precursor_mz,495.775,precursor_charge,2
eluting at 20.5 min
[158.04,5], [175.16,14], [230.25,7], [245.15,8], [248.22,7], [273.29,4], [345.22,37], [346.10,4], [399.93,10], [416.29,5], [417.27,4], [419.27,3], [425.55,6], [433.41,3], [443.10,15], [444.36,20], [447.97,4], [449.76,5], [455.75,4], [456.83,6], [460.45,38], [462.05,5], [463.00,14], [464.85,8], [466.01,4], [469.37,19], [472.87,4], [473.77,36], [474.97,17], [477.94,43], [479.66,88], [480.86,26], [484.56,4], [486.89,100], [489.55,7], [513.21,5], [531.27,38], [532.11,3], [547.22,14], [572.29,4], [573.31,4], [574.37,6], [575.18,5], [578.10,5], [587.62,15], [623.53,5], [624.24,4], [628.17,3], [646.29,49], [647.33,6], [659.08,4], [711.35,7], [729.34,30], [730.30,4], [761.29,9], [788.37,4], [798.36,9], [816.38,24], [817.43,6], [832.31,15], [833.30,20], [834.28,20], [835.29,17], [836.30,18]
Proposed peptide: [TMT6plex]-DVSPTSR
Conf.: high
Chemical formula: C38[13C]4H72N11[15N]O15; Explained intensity: 41%; Bonds covered: 5 of 6; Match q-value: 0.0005; Protein: Cortactin-binding protein 2 (Cttnbp2, B9EJA2); Position in protein: 470-476; Species: Mus musculus; Neutral mass: 989.535 Da; Order taken from the database: P4-T5
Assignments:
[158.04,5] = y1-17, [175.16,14] = y1, [230.25,7] = n/a, [245.15,8] = y2-17, [248.22,7] = n/a, [273.29,4] = n/a, [345.22,37] = b1, [346.10,4] = n/a, [399.93,10] = n/a, [416.29,5] = a2, [417.27,4] = n/a, [419.27,3] = n/a, [425.55,6] = n/a, [433.41,3] = n/a, [443.10,15] = n/a, [444.36,20] = b2, [447.97,4] = n/a, [449.76,5] = n/a, [455.75,4] = n/a, [456.83,6] = n/a, [460.45,38] = n/a, [462.05,5] = n/a, [463.00,14] = n/a, [464.85,8] = n/a, [466.01,4] = n/a, [469.37,19] = n/a, [472.87,4] = n/a, [473.77,36] = n/a, [474.97,17] = n/a, [477.94,43] = n/a, [479.66,88] = n/a, [480.86,26] = n/a, [484.56,4] = n/a, [486.89,100] = precursor-18^2, [489.55,7] = n/a, [513.21,5] = b3-18, [531.27,38] = b3, [532.11,3] = b3+i, [547.22,14] = y5, [572.29,4] = n/a, [573.31,4] = n/a, [574.37,6] = n/a, [575.18,5] = n/a, [578.10,5] = n/a, [587.62,15] = n/a, [623.53,5] = n/a, [624.24,4] = n/a, [628.17,3] = n/a, [646.29,49] = y6, [647.33,6] = y6+i, [659.08,4] = n/a, [711.35,7] = b5-18, [729.34,30] = b5, [730.30,4] = b5+i, [761.29,9] = n/a, [788.37,4] = a6, [798.36,9] = b6-18, [816.38,24] = b6, [817.43,6] = b6+i, [832.31,15] = n/a, [833.30,20] = n/a, [834.28,20] = n/a, [835.29,17] = n/a, [836.30,18] = n/a

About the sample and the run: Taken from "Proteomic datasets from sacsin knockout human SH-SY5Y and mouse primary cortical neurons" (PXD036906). Material from Mus musculus was analysed. Digestion enzyme: trypsin. The method of fragmentation was CID. Fragment m/z values are accurate only to about 0.5.